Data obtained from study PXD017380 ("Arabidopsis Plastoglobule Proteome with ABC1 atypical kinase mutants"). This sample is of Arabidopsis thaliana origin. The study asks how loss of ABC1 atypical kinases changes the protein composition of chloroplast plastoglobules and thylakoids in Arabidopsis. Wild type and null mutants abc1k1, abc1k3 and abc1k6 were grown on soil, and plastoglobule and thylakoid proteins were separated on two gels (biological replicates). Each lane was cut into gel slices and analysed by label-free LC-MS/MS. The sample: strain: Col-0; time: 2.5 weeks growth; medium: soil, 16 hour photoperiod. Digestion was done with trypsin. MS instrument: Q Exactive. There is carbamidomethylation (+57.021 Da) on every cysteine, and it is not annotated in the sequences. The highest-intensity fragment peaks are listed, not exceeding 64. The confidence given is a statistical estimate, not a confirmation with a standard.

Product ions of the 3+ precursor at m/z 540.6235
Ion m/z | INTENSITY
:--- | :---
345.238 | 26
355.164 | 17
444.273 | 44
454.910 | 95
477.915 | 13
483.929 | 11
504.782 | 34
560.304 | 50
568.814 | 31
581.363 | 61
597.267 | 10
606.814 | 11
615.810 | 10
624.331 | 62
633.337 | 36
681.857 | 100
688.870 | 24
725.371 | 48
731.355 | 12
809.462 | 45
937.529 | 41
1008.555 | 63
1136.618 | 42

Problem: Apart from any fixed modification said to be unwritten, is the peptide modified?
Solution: Yes, this peptide has deamidation on Q5.

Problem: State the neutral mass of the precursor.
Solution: Mass (neutral) 1618.849 Da, computed as (m/z − 1.00728) × 3.

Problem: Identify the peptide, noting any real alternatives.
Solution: VASPQ[Deamidated]QAQEVHVAVR
Match confidence: 98%

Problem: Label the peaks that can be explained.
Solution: 681.857 = y12++ | 454.910 = y12+++ | 1008.555 = y9 | 624.331 = y11-H2O++ | 581.363 = y5 | 560.304 = y10-NH3++ | 725.371 = y13++ | 809.462 = y7 | 1136.618 = y10 | 937.529 = y8 | 633.337 = y11++ | 504.782 = y9++ | 568.814 = y10++